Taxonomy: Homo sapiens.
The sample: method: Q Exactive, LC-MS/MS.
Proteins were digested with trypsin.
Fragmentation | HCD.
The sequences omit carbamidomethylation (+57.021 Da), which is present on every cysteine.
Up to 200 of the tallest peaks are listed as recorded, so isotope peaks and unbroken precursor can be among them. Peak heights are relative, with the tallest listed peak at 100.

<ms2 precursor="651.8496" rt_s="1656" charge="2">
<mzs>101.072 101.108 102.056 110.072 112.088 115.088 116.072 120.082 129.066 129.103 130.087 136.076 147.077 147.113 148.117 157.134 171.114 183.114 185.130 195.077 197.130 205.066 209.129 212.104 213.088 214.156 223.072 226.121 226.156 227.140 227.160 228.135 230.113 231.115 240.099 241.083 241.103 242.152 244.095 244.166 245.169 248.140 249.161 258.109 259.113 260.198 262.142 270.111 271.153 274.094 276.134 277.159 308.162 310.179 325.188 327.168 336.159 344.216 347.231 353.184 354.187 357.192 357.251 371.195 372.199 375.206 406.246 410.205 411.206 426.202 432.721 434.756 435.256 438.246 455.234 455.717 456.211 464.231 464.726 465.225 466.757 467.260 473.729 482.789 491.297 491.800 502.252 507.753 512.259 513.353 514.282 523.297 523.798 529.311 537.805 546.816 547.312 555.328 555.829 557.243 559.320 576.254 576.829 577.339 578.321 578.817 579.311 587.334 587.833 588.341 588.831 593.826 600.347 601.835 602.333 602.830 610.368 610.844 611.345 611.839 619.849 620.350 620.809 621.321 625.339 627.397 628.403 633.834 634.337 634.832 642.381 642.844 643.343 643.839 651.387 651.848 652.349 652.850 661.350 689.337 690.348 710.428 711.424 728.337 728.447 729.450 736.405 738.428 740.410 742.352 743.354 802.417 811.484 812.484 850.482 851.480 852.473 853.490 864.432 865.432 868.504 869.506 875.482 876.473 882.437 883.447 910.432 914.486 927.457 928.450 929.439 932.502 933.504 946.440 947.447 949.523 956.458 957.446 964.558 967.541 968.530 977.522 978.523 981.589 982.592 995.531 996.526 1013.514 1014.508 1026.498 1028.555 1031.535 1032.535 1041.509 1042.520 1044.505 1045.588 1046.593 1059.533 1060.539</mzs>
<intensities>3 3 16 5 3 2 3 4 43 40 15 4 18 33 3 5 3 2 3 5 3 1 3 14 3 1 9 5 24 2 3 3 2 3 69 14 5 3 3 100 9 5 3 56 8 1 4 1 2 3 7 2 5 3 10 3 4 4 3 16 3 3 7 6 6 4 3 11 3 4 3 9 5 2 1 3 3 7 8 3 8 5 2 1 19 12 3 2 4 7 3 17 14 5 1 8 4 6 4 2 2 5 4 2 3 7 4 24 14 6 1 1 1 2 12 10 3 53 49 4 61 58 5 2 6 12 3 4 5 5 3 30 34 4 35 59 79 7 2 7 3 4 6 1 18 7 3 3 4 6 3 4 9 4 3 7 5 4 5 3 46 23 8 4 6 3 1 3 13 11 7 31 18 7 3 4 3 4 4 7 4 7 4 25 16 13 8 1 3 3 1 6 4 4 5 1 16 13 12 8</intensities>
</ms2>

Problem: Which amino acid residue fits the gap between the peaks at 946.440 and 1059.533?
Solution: With a residue mass of 113.084, leucine or isoleucine (L/I) matches the gap of 113.093.

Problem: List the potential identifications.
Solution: EQLGM[Oxidation]TNRLPK
Confidence: 99%

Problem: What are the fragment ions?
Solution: 147.113 y1, 244.166 y2, 357.251 y3, 513.353 y4, 627.397 y5, 728.447 y6, 875.482 y7, 438.246 y7^2, 932.502 y8, 466.757 y8^2, 1045.588 y9, 523.297 y9^2, 258.109 b2, 371.195 b3, 946.440 b8, 473.729 b8^2, 1059.533 b9, 129.103 y1-H2O, 130.087 y1-NH3, 226.156 y2-H2O, 227.140 y2-NH3, 610.368 y5-NH3, 710.428 y6-H2O, 711.424 y6-NH3, 811.484 y7-CH4SO, 406.246 y7-CH4SO^2, 868.504 y8-CH4SO, 914.486 y8-H2O, 434.756 y8-CH4SO^2, 981.589 y9-CH4SO, 1028.555 y9-NH3, 491.297 y9-CH4SO^2, 578.321 y10-H2O^2, 578.817 y10-NH3^2, 240.099 b2-H2O, 241.083 b2-NH3, 353.184 b3-H2O, 410.205 b4-H2O, 557.243 b5-H2O, 464.726 b8-H2O^2, 995.531 b9-CH4SO, 102.056 a1, 230.113 a2, 1031.535 a9, 619.849 prec-CH4SO^2, 642.844 prec-H2O^2, 651.848 prec^2, 171.114 LG internal, 205.066 GM[Oxidation] internal, 214.156 QL-CO internal, 242.152 QL internal, 271.153 NR internal, 372.199 TNR internal, 101.072 immonium Q, 101.108 immonium K, 112.088 immonium R-NH3, 148.117 y1 isotope, 227.160 y2-H2O isotope, 241.103 b2-H2O isotope, 245.169 y2 isotope, 259.113 b2 isotope, 354.187 b3-H2O isotope, 411.206 b4-H2O isotope, 435.256 y8-CH4SO^2 isotope, 465.225 b8-H2O^2 isotope, 467.260 y8^2 isotope, 491.800 y9-CH4SO^2 isotope, 523.798 y9^2 isotope, 620.350 prec-CH4SO^2 isotope, 628.403 y5 isotope, 643.343 prec-H2O^2 isotope, 643.839 prec-H2O^2 2nd isotope, 652.349 prec^2 isotope, 652.850 prec^2 2nd isotope, 729.450 y6 isotope, 812.484 y7-CH4SO isotope, 869.506 y8-CH4SO isotope, 933.504 y8 isotope, 947.447 b8 isotope, 982.592 y9-CH4SO isotope, 996.526 b9-CH4SO isotope, 1032.535 a9 isotope, 1046.593 y9 isotope, 1060.539 b9 isotope

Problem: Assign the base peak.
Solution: Ion: y2. m/z: 244.166. Corresponds to the last 2 residues (PK), charge 1+.

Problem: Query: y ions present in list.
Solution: y1, y2, y3, y4, y5, y6, y7, y8 and y9.

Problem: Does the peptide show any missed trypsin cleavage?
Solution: missed=1; after R8.

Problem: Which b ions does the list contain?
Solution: b2, b3, b8 and b9.